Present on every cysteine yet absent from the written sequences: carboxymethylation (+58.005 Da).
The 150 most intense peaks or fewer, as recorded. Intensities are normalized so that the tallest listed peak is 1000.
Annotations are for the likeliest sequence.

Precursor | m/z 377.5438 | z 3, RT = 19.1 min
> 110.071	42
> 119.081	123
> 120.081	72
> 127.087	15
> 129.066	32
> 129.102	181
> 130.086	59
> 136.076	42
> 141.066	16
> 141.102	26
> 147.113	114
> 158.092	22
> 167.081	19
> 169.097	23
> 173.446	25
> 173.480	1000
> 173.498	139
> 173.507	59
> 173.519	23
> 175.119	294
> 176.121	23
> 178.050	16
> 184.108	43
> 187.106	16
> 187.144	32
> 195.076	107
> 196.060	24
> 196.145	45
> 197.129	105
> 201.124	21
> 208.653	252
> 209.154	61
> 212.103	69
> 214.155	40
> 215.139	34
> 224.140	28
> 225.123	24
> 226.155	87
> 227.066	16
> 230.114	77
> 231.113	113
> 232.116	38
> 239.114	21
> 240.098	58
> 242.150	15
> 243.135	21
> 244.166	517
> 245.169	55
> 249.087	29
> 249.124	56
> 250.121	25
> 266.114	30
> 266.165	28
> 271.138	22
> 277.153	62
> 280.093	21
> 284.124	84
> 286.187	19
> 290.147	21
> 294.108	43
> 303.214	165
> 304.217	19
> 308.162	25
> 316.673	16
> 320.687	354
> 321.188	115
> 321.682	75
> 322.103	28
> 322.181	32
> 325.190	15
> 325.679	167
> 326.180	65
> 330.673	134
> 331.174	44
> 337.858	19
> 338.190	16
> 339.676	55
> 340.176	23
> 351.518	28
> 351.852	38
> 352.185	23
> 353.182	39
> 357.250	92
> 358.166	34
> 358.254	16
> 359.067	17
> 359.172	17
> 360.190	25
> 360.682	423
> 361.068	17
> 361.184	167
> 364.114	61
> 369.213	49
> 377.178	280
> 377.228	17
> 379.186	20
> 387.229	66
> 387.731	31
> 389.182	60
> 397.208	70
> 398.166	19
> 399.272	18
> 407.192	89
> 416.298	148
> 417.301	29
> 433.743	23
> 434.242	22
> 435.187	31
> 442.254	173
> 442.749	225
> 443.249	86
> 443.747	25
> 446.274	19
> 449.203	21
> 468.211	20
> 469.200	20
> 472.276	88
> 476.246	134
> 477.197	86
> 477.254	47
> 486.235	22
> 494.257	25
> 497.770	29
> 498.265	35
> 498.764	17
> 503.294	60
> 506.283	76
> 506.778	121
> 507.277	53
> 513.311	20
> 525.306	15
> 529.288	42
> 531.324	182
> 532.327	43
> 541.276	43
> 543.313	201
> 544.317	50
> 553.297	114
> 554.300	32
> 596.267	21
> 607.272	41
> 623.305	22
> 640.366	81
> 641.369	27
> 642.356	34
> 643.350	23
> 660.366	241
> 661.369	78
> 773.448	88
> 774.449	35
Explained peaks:
y1 +R	175.12
y2 +K	303.21
y3 +L	416.30
y3 2+	208.65
y4 +D	531.32
y4 2+	266.17
y5 +E	660.37
y6 +L	773.45
y6 2+	387.23
b2 +TQ	230.11
y1-NH3	158.09
y2-NH3	286.19
y3-NH3	399.27
y4-H2O	513.31
y5-H2O	642.36
y5-H2O 2+	321.68
y7-H2O 2+	442.25
y7-NH3 2+	442.75
y8-H2O 2+	506.28
y8-NH3 2+	506.78
b2-H2O	212.10
y1 13C	176.12
y3 2+ 13C	209.15
y2 13C	304.22
y5-H2O 2+ 13C	322.18
y6 2+ 13C	387.73
y3 13C	417.30
y7-NH3 2+ 13C	443.25
y7-NH3 2+ 13C2	443.75
y8-NH3 2+ 13C	507.28
y4 13C	532.33
y5 13C	661.37
y6 13C	774.45
Top hit: TQQLEDLKR
Posterior probability: 0.99
Modifications: none; Error: +0.4 ppm; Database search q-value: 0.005; Specificity: one end was not made by the enzyme; Residues whose order the peaks leave open: T1-Q2

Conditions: Species: Sus scrofa. The study compares the proteomes of decellularized extracellular matrix (dECM) biomaterials from two porcine tissue sources. Native vocal fold tissue, vocal fold dECM, and a commercial small intestinal submucosa dECM were each analysed in six runs. Digestion of the proteins employed trypsin. What were the spectra measured on? Orbitrap Fusion.